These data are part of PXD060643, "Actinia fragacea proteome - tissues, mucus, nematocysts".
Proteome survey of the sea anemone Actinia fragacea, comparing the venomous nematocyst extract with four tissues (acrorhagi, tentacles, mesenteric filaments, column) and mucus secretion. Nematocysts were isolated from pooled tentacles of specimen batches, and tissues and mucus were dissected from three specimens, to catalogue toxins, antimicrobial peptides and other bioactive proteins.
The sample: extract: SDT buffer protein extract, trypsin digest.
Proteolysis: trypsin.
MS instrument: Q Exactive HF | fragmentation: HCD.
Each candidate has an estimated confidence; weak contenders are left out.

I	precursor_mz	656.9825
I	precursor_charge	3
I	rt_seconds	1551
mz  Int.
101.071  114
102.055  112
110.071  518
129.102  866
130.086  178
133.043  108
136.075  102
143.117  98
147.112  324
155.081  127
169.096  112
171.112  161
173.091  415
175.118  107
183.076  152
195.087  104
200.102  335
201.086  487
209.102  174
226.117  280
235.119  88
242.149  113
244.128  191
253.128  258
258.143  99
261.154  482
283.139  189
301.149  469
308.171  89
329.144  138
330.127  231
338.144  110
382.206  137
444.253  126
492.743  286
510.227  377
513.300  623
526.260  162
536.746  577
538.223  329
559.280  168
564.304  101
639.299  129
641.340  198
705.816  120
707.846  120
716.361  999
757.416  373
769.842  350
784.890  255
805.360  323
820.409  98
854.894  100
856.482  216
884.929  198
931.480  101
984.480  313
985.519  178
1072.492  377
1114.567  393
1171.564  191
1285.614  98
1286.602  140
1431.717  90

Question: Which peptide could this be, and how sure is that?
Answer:
1. AEEAHPLDRFDEQAVNK (0.99)

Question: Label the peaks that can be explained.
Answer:
101.071,Q immonium
102.055,E immonium
110.071,H immonium
129.102,y1-H2O+
130.086,y1-NH3+
147.112,y1+
173.091,a2+
183.076,b2-H2O+
201.086,b2+
244.128,y2-NH3+
261.154,y2+
329.144,int(EQA)
330.127,b3+
338.144,int(EAH)
510.227,a5+
538.223,b5+
705.816,b12++
707.846,y12-NH3++
716.361,y12++
769.842,b13++
784.890,y13++
805.360,b14++
820.409,y14++
854.894,b15++
884.929,y15++
1431.717,y12+

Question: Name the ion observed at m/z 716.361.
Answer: Identity of m/z 716.361: y12++ - the last 12 residues (PLDRFDEQAVNK), charge 2+.

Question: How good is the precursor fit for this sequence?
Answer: Referenced to the computed m/z of 656.9852, the error is -4.1 ppm.

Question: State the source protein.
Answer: ATP synthase F(1) complex subunit delta, mitochondrial (LOC116294842, A0A6P8HT25, Actinia tenebrosa), residues 112 to 128.

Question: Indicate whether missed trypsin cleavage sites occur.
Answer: Uncut after R9; total 1.